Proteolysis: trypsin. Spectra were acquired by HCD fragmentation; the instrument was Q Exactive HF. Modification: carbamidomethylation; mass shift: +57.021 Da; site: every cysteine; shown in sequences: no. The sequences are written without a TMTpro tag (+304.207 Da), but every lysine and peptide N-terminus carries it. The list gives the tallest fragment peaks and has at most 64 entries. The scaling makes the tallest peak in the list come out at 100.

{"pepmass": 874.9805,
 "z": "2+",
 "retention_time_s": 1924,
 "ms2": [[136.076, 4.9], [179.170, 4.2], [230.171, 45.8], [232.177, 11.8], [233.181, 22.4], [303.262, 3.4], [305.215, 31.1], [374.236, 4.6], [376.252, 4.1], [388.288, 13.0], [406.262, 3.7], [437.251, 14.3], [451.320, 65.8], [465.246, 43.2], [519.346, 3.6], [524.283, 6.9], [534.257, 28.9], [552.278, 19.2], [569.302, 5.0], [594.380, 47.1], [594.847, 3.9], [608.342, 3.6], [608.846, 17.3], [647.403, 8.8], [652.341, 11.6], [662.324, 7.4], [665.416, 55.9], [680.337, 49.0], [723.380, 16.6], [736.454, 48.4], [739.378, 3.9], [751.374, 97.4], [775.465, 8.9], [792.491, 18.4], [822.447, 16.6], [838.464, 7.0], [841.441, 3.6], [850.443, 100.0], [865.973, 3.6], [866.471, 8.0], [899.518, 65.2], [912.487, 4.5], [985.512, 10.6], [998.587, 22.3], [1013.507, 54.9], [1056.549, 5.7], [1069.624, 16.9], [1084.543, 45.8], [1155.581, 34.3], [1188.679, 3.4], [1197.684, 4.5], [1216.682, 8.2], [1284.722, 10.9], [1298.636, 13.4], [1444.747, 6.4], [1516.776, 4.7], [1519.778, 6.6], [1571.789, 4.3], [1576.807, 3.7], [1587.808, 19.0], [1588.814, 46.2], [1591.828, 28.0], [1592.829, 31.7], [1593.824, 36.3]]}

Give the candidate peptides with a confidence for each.
CSQAVYAAE[Methyl]K (0.90)

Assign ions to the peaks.
b5 = 850.44; b4 = 751.37; y1 = 451.32; y5 = 899.52; y3 = 665.42; b6 = 1013.51; b3 = 680.34; y4 = 736.45; y2 = 594.38; b7 = 1084.54; b1 = 465.25; b8 = 1155.58; intact tag = 305.22; y6 = 998.59; b2 = 552.28; y7 = 1069.62; a5 = 822.45; a4 = 723.38; a1 = 437.25; b9 = 1298.64; a3 = 652.34; y9 = 1284.72; a6 = 985.51; y3-H2O = 647.40; precursor-NH3^2 = 866.47; b3-H2O = 662.32; a2 = 524.28; a7 = 1056.55; Y immonium = 136.08; y8 = 1197.68; precursor-H2O^2 = 865.97